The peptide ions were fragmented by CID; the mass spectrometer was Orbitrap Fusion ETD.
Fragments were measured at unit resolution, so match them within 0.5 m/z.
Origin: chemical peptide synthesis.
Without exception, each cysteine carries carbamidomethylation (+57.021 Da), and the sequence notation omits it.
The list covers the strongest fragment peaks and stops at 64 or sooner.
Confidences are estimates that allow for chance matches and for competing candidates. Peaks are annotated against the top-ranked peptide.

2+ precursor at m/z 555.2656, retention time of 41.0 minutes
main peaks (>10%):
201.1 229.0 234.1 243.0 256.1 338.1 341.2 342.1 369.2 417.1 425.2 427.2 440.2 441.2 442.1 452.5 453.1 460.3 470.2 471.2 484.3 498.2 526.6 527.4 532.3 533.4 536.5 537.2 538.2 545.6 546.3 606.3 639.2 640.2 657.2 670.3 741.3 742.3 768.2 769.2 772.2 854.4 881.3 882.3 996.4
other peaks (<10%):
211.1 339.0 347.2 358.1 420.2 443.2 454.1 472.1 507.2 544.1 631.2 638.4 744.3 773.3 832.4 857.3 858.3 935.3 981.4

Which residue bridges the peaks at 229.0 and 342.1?
Spacing 113.1 -> leucine or isoleucine (L/I), residue mass 113.1.

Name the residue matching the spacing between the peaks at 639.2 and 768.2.
A residue mass of 129.0, that of glutamate (E), matches the observed gap of 129.0.

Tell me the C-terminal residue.
Residue: arginine (R).

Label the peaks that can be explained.
201.1 a(2), 211.1 b(2)-H2O, 229.0 b(2), 338.1 y(2), 342.1 b(3), 441.2 y(6)²⁺, 453.1 b(4)-H2O, 454.1 b(4)-H2O M+1, 471.2 b(4), 472.1 b(4) M+1, 546.3 parent-H2O²⁺, 639.2 y(4), 640.2 y(4) M+1, 744.3 a(6), 768.2 y(5), 769.2 y(5) M+1, 772.2 b(6), 773.3 b(6) M+1, 881.3 y(6), 882.3 y(6) M+1, 935.3 b(7)

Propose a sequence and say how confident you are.
1) EVIEDWYR (prob. 95%)

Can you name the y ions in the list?
y2, y4, y5 and y6.

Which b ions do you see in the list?
b2, b3, b4, b6 and b7.

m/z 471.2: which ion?
Peak m/z 471.2 -> b(4): the first 4 residues (EVIE), charge 1+.